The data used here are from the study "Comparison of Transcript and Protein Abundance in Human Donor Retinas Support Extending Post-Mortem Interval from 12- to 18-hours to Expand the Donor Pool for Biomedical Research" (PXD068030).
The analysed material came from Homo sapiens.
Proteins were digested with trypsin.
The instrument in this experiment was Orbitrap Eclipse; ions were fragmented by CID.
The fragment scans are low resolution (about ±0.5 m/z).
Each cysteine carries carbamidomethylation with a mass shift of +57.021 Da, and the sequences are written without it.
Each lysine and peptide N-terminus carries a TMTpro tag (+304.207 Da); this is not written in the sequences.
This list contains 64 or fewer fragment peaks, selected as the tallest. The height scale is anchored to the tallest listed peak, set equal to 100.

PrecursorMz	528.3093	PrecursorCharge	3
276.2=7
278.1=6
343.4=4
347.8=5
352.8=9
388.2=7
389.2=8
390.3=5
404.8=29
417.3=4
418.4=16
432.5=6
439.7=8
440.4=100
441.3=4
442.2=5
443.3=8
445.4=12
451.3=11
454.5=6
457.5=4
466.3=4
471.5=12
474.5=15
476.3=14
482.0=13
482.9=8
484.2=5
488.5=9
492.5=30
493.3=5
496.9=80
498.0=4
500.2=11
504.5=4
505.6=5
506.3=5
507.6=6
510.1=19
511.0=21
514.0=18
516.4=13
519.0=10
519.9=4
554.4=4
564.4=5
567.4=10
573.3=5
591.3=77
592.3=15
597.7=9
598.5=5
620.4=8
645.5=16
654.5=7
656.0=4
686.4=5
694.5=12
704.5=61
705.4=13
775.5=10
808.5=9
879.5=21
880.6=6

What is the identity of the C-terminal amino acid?
R, that is, arginine.

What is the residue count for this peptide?
Number of residues: 11.

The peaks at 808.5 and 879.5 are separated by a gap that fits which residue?
Delta = 71.0; match: alanine (A) (residue mass 71.0).

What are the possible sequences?
IIYNAIDSLTR (prob. 0.99)

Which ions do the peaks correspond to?
276.2 = y2; 389.2 = y3; 476.3 = y4; 591.3 = y5; 704.5 = y6; 352.8 = y6^2; 775.5 = y7; 388.2 = y7^2; 445.4 = y8^2; 418.4 = b1; 694.5 = b3; 808.5 = b4; 879.5 = b5; 440.4 = b5^2; 496.9 = b6^2; 554.4 = b7^2; 597.7 = b8^2; 654.5 = b9^2; 573.3 = y5-H2O; 686.4 = y6-H2O; 645.5 = b9-H2O^2; 592.3 = y5 isotope; 705.4 = y6 isotope; 880.6 = b5 isotope

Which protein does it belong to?
Guanine nucleotide-binding protein G(z) subunit alpha (GNAZ, P19086), residues 73 to 83.

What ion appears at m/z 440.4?
m/z 440.4 = b5^2; the first 5 residues (IIYNA), charge 2+.

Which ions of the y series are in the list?
y2, y3, y4, y5, y6, y7 and y8.